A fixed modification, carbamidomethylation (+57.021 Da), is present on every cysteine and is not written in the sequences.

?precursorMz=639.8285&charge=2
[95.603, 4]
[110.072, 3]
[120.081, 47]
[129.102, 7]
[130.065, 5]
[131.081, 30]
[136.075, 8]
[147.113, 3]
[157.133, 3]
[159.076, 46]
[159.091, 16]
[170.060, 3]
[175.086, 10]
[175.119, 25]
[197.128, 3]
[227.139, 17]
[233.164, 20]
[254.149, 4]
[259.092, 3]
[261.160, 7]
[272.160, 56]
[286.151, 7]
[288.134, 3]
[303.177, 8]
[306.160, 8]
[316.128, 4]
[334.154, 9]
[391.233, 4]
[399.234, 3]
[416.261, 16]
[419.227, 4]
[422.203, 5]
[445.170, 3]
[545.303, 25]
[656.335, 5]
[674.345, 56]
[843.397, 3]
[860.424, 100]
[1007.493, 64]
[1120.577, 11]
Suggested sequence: SALFWEELQR, probability 99%
Modified residues: none
Molecular formula: C59H87N15O17
From protein: Methylthioribose-1-phosphate isomerase (gcn, B5Y9H1)
Position in protein: 70-79
Stretches of unproven order: S1-A2
Labelled peaks: {"immonium F": 120.081, "a(2)": 131.081, "b(2)": 159.076, "immonium W": 159.091, "y(1)": 175.119, "int(LF-CO)": 233.164, "b(3)-H2O": 254.149, "int(EE)": 259.092, "int(LF)": 261.160, "b(3)": 272.160, "y(2)-NH3": 286.151, "int(WE-CO)": 288.134, "y(2)": 303.177, "int(FW-CO)": 306.160, "int(WE)": 316.128, "int(FW)": 334.154, "a(4)": 391.233, "y(3)-NH3": 399.234, "y(3)": 416.261, "b(4)": 419.227, "y(6)-NH3(2+)": 422.203, "int(WEE)": 445.170, "y(4)": 545.303, "y(5)-H2O": 656.335, "y(5)": 674.345, "y(6)-NH3": 843.397, "y(6)": 860.424, "y(7)": 1007.493, "y(8)": 1120.577}

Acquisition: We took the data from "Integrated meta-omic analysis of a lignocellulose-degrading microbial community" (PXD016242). Recorded for this sample: organism: SEM1b microbial consortium (Ruminiclostridium thermocellum, Coprothermobacter proteolyticus, Methanothermobacter thermautotrophicus and others); material: cells from culture; medium: spruce cellulose medium; time: 13 h. Enzyme used for proteolysis: trypsin. The instrument was Q Exactive, and the fragmentation method was HCD.